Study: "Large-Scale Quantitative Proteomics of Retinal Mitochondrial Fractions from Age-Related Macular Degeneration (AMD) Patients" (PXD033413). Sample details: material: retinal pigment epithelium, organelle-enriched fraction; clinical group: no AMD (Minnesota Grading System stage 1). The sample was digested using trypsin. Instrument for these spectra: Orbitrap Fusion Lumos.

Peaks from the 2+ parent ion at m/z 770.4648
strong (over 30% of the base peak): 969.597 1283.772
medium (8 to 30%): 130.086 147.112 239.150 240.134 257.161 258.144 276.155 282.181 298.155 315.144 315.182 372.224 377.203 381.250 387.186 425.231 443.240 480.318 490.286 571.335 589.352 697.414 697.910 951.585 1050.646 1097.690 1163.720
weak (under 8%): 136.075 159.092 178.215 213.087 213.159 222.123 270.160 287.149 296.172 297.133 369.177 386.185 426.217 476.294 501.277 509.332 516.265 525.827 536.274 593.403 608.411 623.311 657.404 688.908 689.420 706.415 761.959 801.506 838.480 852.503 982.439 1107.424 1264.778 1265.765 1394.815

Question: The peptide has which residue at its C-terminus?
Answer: K (lysine).

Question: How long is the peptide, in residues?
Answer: It contains 13 residues.

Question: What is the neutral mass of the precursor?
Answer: 1538.915 Da, calculated as (m/z − 1.00728) × 2.

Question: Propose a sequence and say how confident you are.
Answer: KQWKPALVVLTEK
Assignment confidence: 0.99
Other contenders: nothing close

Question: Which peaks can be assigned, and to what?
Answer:
ion	m/z
y9+	969.597
y11+	1283.772
y3+	377.203
b2-NH3+	240.134
WK internal	315.182
b4+	571.335
y10+	1097.690
b3+	443.240
y12-NH3++	697.910
y4+	490.286
b2-H2O+	239.150
y1+	147.112
b8+	951.585
y2-H2O+	258.144
PALVV internal	480.318
b2+	257.161
y2+	276.155
PALV internal	381.250
b9+	1050.646
b3-H2O+	425.231
b12++	697.414
y5+	589.352
b10+	1163.720
PAL internal	282.181
QW internal	315.144
y1-NH3+	130.086
prec-NH3++	761.959
PALVVL internal	593.403
y7+	801.506
QW-CO internal	287.149
b8++	476.294
b3-NH3+	426.217
y12-NH3+	1394.815
imm. W	159.092
y12++	706.415
b9++	525.827
b7+	852.503
b11+	1264.778
y11-H2O+	1265.765
LV internal	213.159

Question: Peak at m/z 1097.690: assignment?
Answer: The peak at m/z 1097.690 comes from y10+, that is, the last 10 residues (KPALVVLTEK), charge 1+.

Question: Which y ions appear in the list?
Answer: y1, y2, y3, y4, y5, y7, y9, y10, y11 and y12.

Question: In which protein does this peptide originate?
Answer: Beta-1-syntrophin (SNTB1, Q13884), residues 339 to 351.